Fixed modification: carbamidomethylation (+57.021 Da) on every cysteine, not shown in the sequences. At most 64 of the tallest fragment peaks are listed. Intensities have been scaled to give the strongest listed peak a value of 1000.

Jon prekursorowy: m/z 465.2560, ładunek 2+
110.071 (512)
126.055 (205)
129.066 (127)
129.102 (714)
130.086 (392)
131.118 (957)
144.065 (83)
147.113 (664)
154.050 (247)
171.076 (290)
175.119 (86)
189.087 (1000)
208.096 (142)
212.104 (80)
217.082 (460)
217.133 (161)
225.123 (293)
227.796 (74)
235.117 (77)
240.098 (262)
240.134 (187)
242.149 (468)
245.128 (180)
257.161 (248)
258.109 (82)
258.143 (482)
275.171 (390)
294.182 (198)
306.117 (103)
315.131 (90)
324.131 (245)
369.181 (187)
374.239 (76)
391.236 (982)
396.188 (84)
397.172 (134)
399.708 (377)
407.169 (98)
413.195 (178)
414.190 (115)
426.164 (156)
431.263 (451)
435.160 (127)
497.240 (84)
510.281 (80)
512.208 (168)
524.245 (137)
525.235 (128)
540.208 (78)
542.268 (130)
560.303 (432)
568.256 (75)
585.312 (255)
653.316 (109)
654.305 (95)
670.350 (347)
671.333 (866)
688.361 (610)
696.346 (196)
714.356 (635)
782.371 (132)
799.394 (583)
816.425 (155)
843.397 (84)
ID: LQQEGVQK
Confidence: high, 99%
Modifications: none; Monoisotopic mass: 928.4978 Da; Error: -0.4 ppm; Bond coverage: 7 of 7; Neutral mass: 928.497 Da; Residues the ladder does not order: none
Fragment ions:
671.333  y6-NH3
129.102  y1-H2O
147.113  y1
688.361  y6
799.394  y7-NH3
258.143  y2-NH3
242.149  b2
431.263  y4
560.303  y5
130.086  y1-NH3
275.171  y2
399.708  y7-H2O^2+
670.350  y6-H2O
225.123  b2-NH3
257.161  y2-H2O
816.425  y7
315.131  internal-QEG
374.239  y3

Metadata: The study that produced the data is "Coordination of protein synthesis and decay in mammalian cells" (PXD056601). Source organism: Mus musculus. The peptides result from digestion with trypsin. MS/MS on Orbitrap Exploris 480, fragmentation by HCD.